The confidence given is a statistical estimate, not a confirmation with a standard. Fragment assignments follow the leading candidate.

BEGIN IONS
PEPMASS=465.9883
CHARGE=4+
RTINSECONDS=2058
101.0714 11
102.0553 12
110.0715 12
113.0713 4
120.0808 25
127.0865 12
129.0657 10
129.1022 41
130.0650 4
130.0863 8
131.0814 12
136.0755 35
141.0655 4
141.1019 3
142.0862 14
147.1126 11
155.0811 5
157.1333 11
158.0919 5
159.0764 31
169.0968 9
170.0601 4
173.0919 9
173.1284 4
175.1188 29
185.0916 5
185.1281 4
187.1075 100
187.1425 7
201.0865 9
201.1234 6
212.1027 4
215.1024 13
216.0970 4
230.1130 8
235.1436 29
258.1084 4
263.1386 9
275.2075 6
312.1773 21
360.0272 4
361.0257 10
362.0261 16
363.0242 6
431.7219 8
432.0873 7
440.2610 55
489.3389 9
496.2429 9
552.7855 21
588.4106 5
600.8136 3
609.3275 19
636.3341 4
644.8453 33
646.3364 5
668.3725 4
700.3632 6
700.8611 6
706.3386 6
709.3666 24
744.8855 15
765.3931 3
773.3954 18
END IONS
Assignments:
  175.1188 y1
  312.1773 y2
  706.3386 y5
  431.7219 y6^2
  496.2429 y7^2
  552.7855 y8^2
  609.3275 y9^2
  644.8453 y10^2
  709.3666 y11^2
  744.8855 y12^2
  773.3954 y13^2
  215.1024 b2
  158.0919 y1-NH3
  600.8136 y9-NH3^2
  636.3341 y10-NH3^2
  700.3632 y11-H2O^2
  187.1075 a2
  129.0657 internal GA
  131.0814 internal TG-CO
  141.0655 internal TG-H2O
  157.1333 internal AL-CO
  159.0764 internal TG
  173.0919 internal AE-CO
  173.1284 internal VT-CO
  185.1281 internal AL
  201.0865 internal AE
  201.1234 internal VT
  212.1027 internal TGA-H2O
  230.1130 internal TGA
  258.1084 internal QE
  101.0714 imm. Q
  102.0553 imm. E
  110.0715 imm. H
  700.8611 y11-H2O^2+i
Proposed peptides:
  DVTGAEALLERHQEHR: high, 99%
PTMs: none; Formula: C77H125N27O27; Theoretical neutral mass: 1859.9238 Da; Precursor mass error: +0.1 ppm; Matched intensity: 58%; Protein: Spectrin alpha chain, non-erythrocytic 1 (SPTAN1, Q13813); Organism: Homo sapiens; Precursor neutral mass: 1859.924 Da

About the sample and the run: Organism: Homo sapiens. The sample: material: peripheral blood mononuclear cells; treatment: untreated control; extract: nuclear proteins; method: Q Exactive LC-MS/MS. Protease for the digest: trypsin. How were the ions fragmented? By HCD.